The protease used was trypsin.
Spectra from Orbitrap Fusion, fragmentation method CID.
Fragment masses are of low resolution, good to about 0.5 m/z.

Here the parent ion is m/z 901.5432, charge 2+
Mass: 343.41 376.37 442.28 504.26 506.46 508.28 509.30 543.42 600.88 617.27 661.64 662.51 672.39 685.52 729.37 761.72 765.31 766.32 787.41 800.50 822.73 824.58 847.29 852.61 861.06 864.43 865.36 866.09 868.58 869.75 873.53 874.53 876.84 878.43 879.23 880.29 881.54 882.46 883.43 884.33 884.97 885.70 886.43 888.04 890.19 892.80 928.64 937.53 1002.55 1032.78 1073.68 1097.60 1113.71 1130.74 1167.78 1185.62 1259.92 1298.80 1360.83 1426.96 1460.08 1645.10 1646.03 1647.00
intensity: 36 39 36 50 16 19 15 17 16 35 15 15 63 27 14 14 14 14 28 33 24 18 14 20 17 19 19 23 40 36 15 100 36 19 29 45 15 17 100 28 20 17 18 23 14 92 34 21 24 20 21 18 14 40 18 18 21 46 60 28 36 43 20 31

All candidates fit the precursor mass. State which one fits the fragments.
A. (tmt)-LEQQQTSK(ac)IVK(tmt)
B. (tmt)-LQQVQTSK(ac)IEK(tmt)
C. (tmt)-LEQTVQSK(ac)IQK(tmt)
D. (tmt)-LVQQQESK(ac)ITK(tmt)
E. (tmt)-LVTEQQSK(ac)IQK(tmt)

E
A count of matched b and y ions gives 4 for A, 4 for B, 13 for C, 8 for D and 19 for E.

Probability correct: 99%
Identified fragments: y5 874.53; precursor-H2O 2+ 892.80; b4 672.39; y9 1360.83; y2 504.26; b9 1298.80; y7 1130.74; y1 376.37; b1 343.41; b2 442.28; y10 1460.08; y3 617.27; b6 928.64; b5 800.50; b10 1426.96; y4 787.41; y6 1002.55; y8 1259.92; b8-H2O 1167.78; b8 1185.62; b3 543.42; y7-NH3 1113.71